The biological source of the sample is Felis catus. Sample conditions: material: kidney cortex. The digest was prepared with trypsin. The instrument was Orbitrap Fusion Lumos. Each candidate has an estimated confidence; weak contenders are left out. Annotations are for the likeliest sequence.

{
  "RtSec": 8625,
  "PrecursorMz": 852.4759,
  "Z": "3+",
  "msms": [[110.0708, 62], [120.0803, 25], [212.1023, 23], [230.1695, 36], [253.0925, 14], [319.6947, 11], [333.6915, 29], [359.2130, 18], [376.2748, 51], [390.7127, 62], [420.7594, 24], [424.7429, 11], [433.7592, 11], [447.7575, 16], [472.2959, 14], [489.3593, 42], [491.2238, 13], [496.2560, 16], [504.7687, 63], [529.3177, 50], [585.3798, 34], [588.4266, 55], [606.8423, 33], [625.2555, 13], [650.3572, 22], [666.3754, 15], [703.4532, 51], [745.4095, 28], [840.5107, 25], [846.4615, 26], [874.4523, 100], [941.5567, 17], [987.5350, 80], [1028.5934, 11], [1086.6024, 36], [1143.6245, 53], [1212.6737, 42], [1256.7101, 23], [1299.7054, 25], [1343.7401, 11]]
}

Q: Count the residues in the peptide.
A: Residue count: 19.

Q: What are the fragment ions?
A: 874.4523 b5, 987.5350 b6, 110.0708 imm H, 588.4266 y3, 1143.6245 b8, 703.4532 y4, 376.2748 y1, 1212.6737 y9, 489.3593 y2, 230.1695 whole tag, 1086.6024 b7, 585.3798 b3, 606.8423 y9(2+), 745.4095 b4, 846.4615 a5, 840.5107 y5, 1299.7054 y10, 420.7594 y5(2+), 1256.7101 b9, 650.3572 y10(2+), 359.2130 b1, 941.5567 y6, 472.2959 b2, 253.0925 int HD, 625.2555 int PSSTHD, 1028.5934 y7, 1343.7401 b10

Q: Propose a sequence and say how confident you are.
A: (tmt)-ELLC(cam)ELVGISPSSTHDVLK(tmt)
ID confidence: confident